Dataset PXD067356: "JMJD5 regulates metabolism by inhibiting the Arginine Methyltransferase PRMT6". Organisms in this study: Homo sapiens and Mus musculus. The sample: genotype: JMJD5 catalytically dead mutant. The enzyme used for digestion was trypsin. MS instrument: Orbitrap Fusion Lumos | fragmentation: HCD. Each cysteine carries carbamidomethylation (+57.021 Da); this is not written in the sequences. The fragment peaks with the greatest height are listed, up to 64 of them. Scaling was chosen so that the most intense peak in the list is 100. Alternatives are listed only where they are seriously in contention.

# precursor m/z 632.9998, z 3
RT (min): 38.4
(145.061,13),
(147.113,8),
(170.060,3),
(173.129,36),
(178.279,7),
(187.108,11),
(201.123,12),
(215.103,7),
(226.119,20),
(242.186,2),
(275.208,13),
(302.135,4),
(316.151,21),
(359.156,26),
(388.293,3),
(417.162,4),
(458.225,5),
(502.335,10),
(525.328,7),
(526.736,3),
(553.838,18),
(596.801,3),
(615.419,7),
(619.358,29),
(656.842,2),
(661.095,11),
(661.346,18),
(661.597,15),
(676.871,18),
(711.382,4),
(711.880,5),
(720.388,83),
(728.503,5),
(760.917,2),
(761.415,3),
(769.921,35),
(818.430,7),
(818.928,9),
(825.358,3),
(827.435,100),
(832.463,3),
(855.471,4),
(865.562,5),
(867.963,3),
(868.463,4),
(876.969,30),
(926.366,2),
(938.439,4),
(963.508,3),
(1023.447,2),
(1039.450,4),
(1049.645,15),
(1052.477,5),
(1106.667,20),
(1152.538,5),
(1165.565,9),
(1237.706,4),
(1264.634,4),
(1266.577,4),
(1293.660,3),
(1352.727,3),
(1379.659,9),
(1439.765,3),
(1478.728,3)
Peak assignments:
b1: 145.061
y1: 147.113
int. VS: 187.108
int. VD: 215.103
b2-H2O: 226.119
int. IK: 242.186
y2: 275.208
int. DVS: 302.135
b3: 359.156
y3: 388.293
int. DVSD: 417.162
b4: 458.225
y4: 502.335
y9²⁺: 525.328
y10²⁺: 553.838
y5: 615.419
y11²⁺: 619.358
y12²⁺: 676.871
y13-H2O²⁺: 711.382
y13-NH3²⁺: 711.880
y13²⁺: 720.388
y6: 728.503
y14-H2O²⁺: 760.917
y14-NH3²⁺: 761.415
y14²⁺: 769.921
y15-H2O²⁺: 818.430
y15-NH3²⁺: 818.928
y15²⁺: 827.435
y7: 865.562
y16-H2O²⁺: 867.963
y16-NH3²⁺: 868.463
y16²⁺: 876.969
y9: 1049.645
y10: 1106.667
y11: 1237.706
y12: 1352.727
y13: 1439.765
Peptide candidates: {"[Carbamyl]-TVDVSDMGPSHIINIKK": "highly likely"}
Modifications: carbamylation on the N-terminus
Monoisotopic mass: 1895.9775 Da
Intensity explained: 73%
Bond coverage: 15 of 16
Protein: DNA-directed RNA polymerase III subunit RPC4 (POLR3D, P05423)
Protein positions: 126-142
Organism: Homo sapiens
Residues the ladder does not order: P9-S10